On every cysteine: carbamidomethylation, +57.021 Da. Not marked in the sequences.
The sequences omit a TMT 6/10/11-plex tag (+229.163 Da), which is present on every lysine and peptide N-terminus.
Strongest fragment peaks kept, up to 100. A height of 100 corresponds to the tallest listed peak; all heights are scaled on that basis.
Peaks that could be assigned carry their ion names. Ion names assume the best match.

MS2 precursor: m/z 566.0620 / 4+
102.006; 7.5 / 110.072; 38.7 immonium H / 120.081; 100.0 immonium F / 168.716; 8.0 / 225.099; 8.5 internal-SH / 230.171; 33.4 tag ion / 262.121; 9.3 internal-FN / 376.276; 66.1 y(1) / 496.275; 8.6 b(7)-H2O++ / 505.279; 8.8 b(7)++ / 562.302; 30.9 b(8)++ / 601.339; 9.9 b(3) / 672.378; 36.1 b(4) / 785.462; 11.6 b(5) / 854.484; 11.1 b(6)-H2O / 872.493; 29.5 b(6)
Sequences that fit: {"EIEAISHNPSFAFNVK": 0.90}
Modified residues: only the fixed ones; Molecular formula: C98[13C]8H163N23[15N]2O29; Cleavages seen: 7 of 15

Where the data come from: The sample analysed here came from Danio rerio. Experimental condition: material: testis; time: 21 days exposure. The peptides result from digestion with trypsin. For these measurements the instrument was Q Exactive.